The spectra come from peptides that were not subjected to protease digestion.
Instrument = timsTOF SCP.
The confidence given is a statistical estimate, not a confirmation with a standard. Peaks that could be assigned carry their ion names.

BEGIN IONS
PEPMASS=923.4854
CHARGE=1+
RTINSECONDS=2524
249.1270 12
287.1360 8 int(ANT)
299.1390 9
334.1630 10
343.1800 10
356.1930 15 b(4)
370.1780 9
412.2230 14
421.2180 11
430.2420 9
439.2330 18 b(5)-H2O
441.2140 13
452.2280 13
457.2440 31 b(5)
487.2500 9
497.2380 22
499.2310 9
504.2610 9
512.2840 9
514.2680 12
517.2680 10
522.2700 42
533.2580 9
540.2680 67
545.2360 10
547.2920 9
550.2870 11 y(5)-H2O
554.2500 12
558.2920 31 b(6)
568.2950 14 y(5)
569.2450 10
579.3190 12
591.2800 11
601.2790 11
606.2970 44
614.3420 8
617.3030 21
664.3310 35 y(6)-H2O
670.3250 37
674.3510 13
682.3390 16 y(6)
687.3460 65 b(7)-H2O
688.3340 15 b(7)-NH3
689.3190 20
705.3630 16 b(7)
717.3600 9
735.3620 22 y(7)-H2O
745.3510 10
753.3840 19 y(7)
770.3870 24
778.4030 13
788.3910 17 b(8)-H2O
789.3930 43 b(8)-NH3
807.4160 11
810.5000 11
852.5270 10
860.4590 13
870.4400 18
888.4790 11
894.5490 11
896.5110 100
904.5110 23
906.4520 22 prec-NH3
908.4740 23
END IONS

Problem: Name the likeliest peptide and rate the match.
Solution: {"AVANTTFTV": "99%"}

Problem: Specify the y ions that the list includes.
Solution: y5, y6 and y7.